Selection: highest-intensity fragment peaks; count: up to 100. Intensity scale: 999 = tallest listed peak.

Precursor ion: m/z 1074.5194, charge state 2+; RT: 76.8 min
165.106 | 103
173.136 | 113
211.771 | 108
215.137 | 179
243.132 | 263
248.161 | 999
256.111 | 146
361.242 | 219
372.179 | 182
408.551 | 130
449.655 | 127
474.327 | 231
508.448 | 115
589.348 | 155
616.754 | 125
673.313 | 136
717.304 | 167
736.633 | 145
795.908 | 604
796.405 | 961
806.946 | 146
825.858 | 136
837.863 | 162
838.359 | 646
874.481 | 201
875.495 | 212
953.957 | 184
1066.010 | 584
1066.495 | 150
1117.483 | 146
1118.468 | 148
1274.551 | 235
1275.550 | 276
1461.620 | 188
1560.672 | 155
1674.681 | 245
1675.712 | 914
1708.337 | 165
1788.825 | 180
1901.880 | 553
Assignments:
mz,ion
248.161,y2 +TK
361.242,y3 +L
474.327,y4 +L
589.348,y5 +D
874.481,y8 +GEV
795.908,y15++
243.132,b2 +IE
372.179,b3 +E
1274.551,b12
1674.681,b16
837.863,b16++
215.137,a2
1066.010,p-NH3++
796.405,y15++ iso1
1275.550,b12 iso1
Possible peptides:
#1 IEEAN[Deamidated]GRETTGDGEVDLLTK (0.40)

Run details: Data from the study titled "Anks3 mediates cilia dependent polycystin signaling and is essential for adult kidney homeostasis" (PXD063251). The material is from Mus musculus. Digested with trypsin. What were the spectra measured on? Q Exactive Plus.